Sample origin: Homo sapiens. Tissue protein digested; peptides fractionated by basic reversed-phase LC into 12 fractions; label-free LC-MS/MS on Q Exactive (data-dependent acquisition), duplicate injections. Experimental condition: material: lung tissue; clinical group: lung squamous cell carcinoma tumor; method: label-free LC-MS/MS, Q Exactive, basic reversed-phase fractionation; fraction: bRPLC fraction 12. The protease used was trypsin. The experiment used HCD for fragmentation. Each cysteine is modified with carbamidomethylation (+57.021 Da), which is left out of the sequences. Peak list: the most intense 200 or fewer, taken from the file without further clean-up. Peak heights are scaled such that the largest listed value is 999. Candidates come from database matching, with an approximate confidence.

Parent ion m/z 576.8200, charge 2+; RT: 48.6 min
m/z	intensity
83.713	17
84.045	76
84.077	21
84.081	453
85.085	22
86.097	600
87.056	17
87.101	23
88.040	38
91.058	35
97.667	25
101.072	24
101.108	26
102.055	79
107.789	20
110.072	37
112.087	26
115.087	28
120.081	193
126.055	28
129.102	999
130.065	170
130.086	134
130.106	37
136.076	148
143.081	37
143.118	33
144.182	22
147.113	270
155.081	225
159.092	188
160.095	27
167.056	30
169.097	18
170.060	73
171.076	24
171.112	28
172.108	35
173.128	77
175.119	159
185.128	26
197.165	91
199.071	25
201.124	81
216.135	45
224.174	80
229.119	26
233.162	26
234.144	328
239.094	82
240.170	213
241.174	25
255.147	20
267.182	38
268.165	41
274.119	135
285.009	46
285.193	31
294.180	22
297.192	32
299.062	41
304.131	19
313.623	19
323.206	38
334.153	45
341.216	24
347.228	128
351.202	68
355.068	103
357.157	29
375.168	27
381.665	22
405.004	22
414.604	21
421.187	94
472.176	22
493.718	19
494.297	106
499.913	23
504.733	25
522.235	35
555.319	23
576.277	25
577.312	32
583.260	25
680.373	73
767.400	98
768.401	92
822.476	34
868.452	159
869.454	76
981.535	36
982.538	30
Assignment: [+43.0058]-KITSWFLSK (0.90)
PTMs: carbamylation on the N-terminus
Formula: C55H85N13O14
Theoretical neutral mass: 1151.6339 Da
Mass error: -7.3 ppm
Matched intensity: 59%
Cleavages seen: 8 of 8
Protein: Phosphatidylinositol 3,4,5-trisphosphate 5-phosphatase 1 (INPP5D, Q92835)
Protein positions: 421-429
Species: Homo sapiens
Explained peaks: y1-18 = 129.102, immonium L/I = 86.097, immonium K-17 = 84.081, y2 = 234.144, y1 = 147.113, immonium F = 120.081, immonium W = 159.092, y7 = 868.452, y1-17 = 130.086, y3 = 347.228, y4 = 494.297, y6 = 767.400, internal SWF = 421.187, y6 13C = 768.401, y7 13C = 869.454, y5 = 680.373, y2-18 = 216.135, b2-17 = 268.165, b2-18 = 267.182, y1-18 13C = 130.106, y8 = 981.535, internal TSWF = 522.235, b1 = 172.108, b2 = 285.193, y8 13C = 982.538, internal TSW-18 = 357.157, internal TSW = 375.168, immonium W 13C = 160.095, immonium K = 101.108, immonium L/I 13C = 87.101, immonium K-17 13C = 85.085